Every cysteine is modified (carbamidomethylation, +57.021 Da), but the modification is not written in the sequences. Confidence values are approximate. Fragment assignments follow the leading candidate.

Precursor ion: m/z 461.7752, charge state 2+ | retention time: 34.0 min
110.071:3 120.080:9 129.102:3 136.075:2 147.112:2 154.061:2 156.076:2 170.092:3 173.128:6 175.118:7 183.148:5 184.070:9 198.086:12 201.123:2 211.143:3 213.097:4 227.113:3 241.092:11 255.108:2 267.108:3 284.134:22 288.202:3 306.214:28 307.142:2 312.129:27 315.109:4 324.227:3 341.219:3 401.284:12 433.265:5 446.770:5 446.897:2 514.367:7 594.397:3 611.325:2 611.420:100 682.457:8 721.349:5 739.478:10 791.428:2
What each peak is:
175.118 y1 +R
288.202 y2 +L
401.284 y3 +L
514.367 y4 +I
611.420 y5 +P
306.214 y5²⁺
682.457 y6 +A
739.478 y7 +G
433.265 y9²⁺ +GS[Dehydrated]
184.070 b3 +GGS[Dehydrated]
241.092 b4 +G
312.129 b5 +A
594.397 y5-NH3
156.076 a3
213.097 a4
284.134 a5
183.148 internal PI-CO
198.086 internal S[Dehydrated]GA
211.143 internal PI
255.108 internal GS[Dehydrated]GA
324.227 internal PIL
Assignment: GGS[Dehydrated]GAPILLR [fairly high]
Calculated mass: 921.5396 Da
Error: -4.1 ppm
Intensity explained: 81%
Bond coverage: 8 of 9
From protein: Persulfide dioxygenase ETHE1, mitochondrial (ETHE1, O95571)
Species: Homo sapiens
Measured neutral mass: 921.536 Da

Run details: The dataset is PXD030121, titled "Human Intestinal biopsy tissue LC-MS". Sample source (organism): Homo sapiens. Protease for the digest: trypsin. These are HCD spectra acquired on Orbitrap Exploris 480.